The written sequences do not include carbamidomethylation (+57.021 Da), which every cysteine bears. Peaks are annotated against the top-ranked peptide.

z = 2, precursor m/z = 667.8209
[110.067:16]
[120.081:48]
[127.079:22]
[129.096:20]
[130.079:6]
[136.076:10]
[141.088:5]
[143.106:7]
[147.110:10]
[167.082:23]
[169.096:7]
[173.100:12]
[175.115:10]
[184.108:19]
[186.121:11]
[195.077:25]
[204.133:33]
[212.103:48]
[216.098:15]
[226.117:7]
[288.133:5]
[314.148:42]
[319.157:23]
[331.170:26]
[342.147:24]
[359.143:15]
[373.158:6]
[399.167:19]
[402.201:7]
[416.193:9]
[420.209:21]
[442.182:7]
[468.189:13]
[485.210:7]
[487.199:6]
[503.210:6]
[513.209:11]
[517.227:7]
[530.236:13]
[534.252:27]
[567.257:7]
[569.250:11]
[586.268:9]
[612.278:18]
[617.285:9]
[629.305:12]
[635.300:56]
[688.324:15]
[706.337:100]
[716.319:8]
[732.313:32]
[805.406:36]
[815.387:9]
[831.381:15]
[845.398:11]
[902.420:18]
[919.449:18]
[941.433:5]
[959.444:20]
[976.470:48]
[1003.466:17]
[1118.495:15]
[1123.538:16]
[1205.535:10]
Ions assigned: 204.133 = y2, 420.209 = y4, 534.252 = y5, 635.300 = y6, 706.337 = y7, 805.406 = y8, 919.449 = y9, 976.470 = y10, 1123.538 = y11, 212.103 = b2, 416.193 = b4, 530.236 = b5, 629.305 = b6, 402.201 = y4-H2O, 517.227 = y5-NH3, 617.285 = y6-H2O, 688.324 = y7-H2O, 902.420 = y9-NH3, 959.444 = y10-NH3, 195.077 = b2-NH3, 342.147 = b3-NH3, 399.167 = b4-NH3, 513.209 = b5-NH3, 612.278 = b6-NH3, 184.108 = a2, 216.098 = TN internal, 120.081 = imm. F
Candidate: [Delta:H(2)C(2)]-QGFGNVATNTDGK
Confidence: more likely than not, 80%
Competing matches: anything else, less likely, 20%

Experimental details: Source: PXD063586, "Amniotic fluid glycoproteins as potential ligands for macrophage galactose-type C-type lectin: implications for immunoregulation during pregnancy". This sample is of Homo sapiens origin. The sample: material: amniotic fluid. Cleaved with trypsin. The mass spectrometer used for acquisition was Orbitrap Exploris 480.